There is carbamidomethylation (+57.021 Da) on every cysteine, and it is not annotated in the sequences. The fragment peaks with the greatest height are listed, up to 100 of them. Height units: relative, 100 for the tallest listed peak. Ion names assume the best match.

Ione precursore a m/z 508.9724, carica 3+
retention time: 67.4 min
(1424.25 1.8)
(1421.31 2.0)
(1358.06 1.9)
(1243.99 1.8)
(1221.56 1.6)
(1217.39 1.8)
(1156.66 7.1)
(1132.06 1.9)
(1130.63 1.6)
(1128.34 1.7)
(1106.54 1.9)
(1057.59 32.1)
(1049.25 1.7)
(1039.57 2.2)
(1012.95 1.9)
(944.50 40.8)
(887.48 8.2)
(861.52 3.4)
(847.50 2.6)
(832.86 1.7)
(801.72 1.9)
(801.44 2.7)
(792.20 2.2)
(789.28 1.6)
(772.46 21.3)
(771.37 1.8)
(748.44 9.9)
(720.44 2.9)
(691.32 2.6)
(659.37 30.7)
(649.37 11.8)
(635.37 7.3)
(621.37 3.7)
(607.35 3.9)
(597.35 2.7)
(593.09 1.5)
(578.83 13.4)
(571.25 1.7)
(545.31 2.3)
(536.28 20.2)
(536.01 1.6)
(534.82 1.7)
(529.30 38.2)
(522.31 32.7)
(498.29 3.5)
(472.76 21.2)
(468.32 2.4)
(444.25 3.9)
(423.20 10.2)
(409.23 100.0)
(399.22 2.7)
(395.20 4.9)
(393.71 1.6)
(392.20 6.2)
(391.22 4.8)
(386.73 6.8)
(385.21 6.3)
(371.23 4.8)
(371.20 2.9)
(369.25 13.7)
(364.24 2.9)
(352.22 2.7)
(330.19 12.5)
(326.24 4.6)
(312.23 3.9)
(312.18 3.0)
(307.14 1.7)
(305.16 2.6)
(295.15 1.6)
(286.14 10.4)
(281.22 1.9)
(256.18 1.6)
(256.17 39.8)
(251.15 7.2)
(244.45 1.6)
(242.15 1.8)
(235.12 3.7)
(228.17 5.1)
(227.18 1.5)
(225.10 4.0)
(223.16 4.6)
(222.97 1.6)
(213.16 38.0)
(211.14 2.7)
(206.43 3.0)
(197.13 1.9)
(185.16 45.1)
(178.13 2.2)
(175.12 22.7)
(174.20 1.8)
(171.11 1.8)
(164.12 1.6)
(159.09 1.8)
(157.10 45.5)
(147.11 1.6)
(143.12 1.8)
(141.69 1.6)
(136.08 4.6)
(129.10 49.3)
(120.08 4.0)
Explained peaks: 175.12 (y_1 +R); 312.18 (y_2 +H); 409.23 (y_3 +P); 522.31 (y_4 +I); 659.37 (y_5 +H); 330.19 (y_5++); 772.46 (y_6 +L); 386.73 (y_6++); 887.48 (y_7 +D); 444.25 (y_7++); 944.50 (y_8 +G); 472.76 (y_8++); 1057.59 (y_9 +L); 529.30 (y_9++); 1156.66 (y_10 +V); 578.83 (y_10++); 635.37 (y_11++ +L); 157.10 (b_1 +[Carbamyl]-L); 256.17 (b_2 +V); 369.25 (b_3 +L); 468.32 (b_4 +V); 295.15 (y_2-NH3); 391.22 (y_3-H2O); 392.20 (y_3-NH3); 1039.57 (y_9-H2O); 129.10 (a_1); 228.17 (a_2); 143.12 (int LG-CO); 171.11 (int LG); 185.16 (int VL-CO); 211.14 (int IP); 213.16 (int VL); 223.16 (int LH-CO); 235.12 (int PH); 251.15 (int LH); 286.14 (int LGD); 312.23 (int VLV); 326.24 (int LVL); 364.24 (int LHI); 385.21 (int VLGD); 399.22 (int LGDL); 423.20 (int GDLH)
Likeliest peptide: [Carbamyl]-LVLVLGDLHIPHR, probability 0.99
Calculated monoisotopic mass: 1523.8936 Da
Error: +1.1 ppm
Bonds covered: 12 of 12
Order taken from the database: none

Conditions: Species sampled: Homo sapiens. Conditions of this sample: clinical group: histologically normal; time: fetal; material: testis; extract: basic reversed-phase peptide fractionation; method: basic reversed-phase fractionation, LTQ Orbitrap Elite; fraction: 03. Digested with trypsin. MS/MS fragmentation: HCD.